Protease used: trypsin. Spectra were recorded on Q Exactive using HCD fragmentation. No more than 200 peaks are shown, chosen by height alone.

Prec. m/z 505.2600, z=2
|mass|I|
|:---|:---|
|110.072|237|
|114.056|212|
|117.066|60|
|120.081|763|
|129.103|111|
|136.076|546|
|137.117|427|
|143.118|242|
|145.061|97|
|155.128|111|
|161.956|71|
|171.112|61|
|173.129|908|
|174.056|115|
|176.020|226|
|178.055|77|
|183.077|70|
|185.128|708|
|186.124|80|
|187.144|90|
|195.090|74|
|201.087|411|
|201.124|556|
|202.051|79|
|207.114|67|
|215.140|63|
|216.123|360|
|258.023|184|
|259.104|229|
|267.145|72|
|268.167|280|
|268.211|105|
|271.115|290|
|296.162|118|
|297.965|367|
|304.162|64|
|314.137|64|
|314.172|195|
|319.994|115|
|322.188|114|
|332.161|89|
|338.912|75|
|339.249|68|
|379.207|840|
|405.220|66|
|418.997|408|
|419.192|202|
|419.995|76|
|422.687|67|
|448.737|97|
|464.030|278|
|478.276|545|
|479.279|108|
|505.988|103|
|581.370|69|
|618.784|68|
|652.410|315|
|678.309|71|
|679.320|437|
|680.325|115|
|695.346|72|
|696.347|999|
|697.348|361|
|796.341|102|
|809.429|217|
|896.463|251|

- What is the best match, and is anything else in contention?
  AELK[+8.0142]MDER[+10.0083]
Estimated probability: 0.95

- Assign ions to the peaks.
  b2-18	183.077
y1	185.128
b2	201.087
b3-18	296.162
b3	314.172
y6(2+)	405.220
b6-17	679.320
b6-17 13C	680.325
b6	696.347
b6 13C	697.348
y6	809.429

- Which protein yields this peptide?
  Serpin A12 (SERPINA12, Q8IW75, Homo sapiens), residues 356 to 363.